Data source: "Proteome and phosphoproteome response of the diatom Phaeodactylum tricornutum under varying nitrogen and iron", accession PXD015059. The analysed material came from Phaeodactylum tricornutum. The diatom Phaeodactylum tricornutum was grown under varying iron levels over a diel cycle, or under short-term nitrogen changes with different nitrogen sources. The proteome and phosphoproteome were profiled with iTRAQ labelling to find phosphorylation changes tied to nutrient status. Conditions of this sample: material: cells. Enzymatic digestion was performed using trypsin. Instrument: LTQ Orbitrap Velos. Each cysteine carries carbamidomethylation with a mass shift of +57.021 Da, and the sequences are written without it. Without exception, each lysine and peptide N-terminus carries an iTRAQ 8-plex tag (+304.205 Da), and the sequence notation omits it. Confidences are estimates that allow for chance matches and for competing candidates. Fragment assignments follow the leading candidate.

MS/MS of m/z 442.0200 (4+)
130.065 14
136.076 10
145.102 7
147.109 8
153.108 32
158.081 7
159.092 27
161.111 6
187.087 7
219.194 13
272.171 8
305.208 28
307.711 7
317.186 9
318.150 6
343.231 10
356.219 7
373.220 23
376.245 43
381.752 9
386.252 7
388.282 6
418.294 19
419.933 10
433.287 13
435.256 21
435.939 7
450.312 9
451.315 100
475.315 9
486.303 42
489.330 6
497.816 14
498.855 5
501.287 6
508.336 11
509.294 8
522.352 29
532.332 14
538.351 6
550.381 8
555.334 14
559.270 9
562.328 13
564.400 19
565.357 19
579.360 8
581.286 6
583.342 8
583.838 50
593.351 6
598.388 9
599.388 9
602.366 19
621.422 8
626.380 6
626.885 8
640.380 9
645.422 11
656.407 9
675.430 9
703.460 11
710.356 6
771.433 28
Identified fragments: y_2 272.171; y_3 373.220; y_4 486.303; y_5 599.388; y_6 656.407; y_7 771.433; y_8++ 602.366; b_1 376.245; b_2 562.328; b_3++ 497.816; b_4++ 555.334; b_5++ 583.838; b_6++ 640.380; W immonium 159.092
Best candidate: AWKDGLITPR - 0.99
Calculated monoisotopic mass: 1764.0508 Da
Mass error: +0.1 ppm
Share of listed intensity explained: 33%
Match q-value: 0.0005
Protein match: Synthase of glutamate synthase (GltD, B7FZB0)
Position in protein: 200-209
Taxon: Phaeodactylum tricornutum
Precursor neutral mass: 1764.051 Da
Residues whose order the peaks leave open: P9-R10